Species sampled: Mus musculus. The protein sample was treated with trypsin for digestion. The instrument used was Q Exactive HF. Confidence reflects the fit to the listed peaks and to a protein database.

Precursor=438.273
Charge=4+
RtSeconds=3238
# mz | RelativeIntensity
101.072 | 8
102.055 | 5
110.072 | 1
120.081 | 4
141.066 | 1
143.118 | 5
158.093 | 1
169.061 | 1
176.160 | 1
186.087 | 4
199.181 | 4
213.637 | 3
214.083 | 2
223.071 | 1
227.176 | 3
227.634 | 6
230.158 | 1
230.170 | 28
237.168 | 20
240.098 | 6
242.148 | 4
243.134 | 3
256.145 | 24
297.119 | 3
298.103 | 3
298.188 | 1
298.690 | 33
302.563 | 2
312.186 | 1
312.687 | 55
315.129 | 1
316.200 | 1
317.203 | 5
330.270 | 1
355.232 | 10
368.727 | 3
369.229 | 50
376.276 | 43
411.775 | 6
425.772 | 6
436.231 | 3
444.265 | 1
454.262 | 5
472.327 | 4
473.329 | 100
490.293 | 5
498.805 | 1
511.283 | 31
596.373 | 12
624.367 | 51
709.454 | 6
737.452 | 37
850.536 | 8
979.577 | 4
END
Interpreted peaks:
376.276	y1 +K(tmt)
473.329	y2 +P
237.168	y2^2
317.203	b1 +(tmt)-S
454.262	b2 +H
227.634	b2^2
511.283	b3 +G
256.145	b3^2
624.367	b4 +L
312.687	b4^2
737.452	b5 +L
369.229	b5^2
850.536	b6 +I
425.772	b6^2
979.577	b7 +E
490.293	b7^2
498.805	y7-NH3^2
596.373	a4
709.454	a5
158.093	internal QG-CO
186.087	internal QG
199.181	internal LL-CO
227.176	internal LL
243.134	internal IE
297.119	internal EQG-H2O
315.129	internal EQG
101.072	Q immonium
102.055	E immonium
110.072	H immonium
230.170	intact tag
Sequences that fit:
1. (tmt)-SHGLLIEQGIPK(tmt) | 0.99
Matched intensity: 84%
Bonds covered: 9 of 11
Stretches of unproven order: Q8-I10